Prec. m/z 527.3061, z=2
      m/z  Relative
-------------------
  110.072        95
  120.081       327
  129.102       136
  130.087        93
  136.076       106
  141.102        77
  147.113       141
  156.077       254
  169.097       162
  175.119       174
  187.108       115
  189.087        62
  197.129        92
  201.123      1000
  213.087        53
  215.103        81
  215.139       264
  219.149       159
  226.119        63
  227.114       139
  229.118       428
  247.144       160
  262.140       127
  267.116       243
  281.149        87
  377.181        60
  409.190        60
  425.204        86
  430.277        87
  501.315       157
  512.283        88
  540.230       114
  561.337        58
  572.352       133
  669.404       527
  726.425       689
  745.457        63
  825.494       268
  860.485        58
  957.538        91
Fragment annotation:
175.119: y1 +R
430.277: y4 +ALA
501.315: y5 +A
572.352: y6 +A
669.404: y7 +P
726.425: y8 +G
825.494: y9 +V
229.118: b2 +DI
201.123: a2
141.102: int. PA-CO
169.097: int. PA
226.119: int. GPA
Best match: DIVGPAAALAR, probability 0.99
Molecular formula: C46H80N14O14 | Error: -0.2 ppm | Residues the ladder does not order: D1-I2, A8-A10

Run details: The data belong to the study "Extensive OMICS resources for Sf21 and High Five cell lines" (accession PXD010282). The study covers Spodoptera frugiperda and Trichoplusia ni. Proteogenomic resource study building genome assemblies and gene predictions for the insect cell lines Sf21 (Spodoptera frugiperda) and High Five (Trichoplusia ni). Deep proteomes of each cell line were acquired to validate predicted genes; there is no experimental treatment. The sample: strain: Sf21; material: cells; extract: tryptic peptides, high pH reversed-phase prefractionated; method: MaxQuant Andromeda peak list, HCD FTMS. Proteolysis was carried out with trypsin. Peaks come from MaxQuant's processed lists, in which most multiply charged fragments are given as 1+.